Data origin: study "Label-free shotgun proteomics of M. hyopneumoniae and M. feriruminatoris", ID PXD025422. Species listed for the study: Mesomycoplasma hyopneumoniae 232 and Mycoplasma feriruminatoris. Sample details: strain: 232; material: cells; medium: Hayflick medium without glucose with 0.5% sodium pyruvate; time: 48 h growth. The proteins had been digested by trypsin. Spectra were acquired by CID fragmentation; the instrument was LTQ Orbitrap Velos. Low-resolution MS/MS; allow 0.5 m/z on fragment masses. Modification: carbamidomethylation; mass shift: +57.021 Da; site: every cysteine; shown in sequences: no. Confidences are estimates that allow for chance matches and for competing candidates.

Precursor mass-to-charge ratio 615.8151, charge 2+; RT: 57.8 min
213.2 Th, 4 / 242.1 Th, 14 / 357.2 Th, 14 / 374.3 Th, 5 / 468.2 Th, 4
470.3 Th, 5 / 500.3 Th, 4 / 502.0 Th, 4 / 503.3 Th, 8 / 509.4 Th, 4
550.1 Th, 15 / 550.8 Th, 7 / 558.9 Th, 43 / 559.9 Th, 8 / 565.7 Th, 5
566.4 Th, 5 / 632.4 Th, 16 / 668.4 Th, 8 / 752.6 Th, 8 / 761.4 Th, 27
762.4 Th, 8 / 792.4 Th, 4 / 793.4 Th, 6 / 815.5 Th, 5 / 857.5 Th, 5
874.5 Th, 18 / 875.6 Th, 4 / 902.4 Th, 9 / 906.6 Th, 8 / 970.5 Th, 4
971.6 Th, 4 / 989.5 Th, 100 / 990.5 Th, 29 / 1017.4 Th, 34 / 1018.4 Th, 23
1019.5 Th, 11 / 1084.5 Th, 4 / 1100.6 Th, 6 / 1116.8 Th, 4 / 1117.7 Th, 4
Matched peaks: y3 374.3, y4 503.3, y5 632.4, y6 761.4, y7 874.5, y8 989.5, y9²⁺ 558.9, b2 242.1, b3 357.2, b4 470.3, b8 970.5, b9 1084.5, y9-NH3 1100.6, y6 iso1 762.4, y7 iso1 875.6, y8 iso1 990.5
Best candidate: IQDLEEELNK (secure, 99%)
Mods: none; Elemental formula: C52H87N13O21; Precursor error: +1.4 ppm; Intensity explained: 61%; Cleavages seen: 9 of 9; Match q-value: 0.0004; Protein's organism: Mesomycoplasma hyopneumoniae